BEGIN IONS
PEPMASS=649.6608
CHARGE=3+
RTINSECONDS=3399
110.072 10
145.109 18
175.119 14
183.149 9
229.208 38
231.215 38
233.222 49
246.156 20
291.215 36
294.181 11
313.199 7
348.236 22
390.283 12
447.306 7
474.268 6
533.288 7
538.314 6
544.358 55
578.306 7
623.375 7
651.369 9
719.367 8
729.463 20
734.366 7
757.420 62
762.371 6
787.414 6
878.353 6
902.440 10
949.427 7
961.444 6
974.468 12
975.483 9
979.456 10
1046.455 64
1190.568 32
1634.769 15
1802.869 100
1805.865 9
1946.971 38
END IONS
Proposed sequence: (itraq4)-PAPQPSAPYDPLTAEAR with a sodium ion in place of a proton (+21.982 Da); the site is not settled
Estimated confidence: 0.40
Alternative assignments: something else 0.60
Measured neutral mass: 1945.961 Da
What each peak is: 757.420 -> y7 | 1946.971 -> precursor | 1190.568 -> b10 | 246.156 -> y2 | 145.109 -> cleaved tag | 1634.769 -> y15 | 175.119 -> y1 | 313.199 -> b2 | 538.314 -> b4

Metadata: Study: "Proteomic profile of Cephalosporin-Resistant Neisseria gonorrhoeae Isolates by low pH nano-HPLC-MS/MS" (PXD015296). Species sampled: Neisseria gonorrhoeae. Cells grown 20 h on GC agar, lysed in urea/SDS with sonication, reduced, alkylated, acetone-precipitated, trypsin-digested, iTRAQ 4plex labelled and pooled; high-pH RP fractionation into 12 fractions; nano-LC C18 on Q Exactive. Peptides were generated by digestion with trypsin. MS instrument: Q Exactive.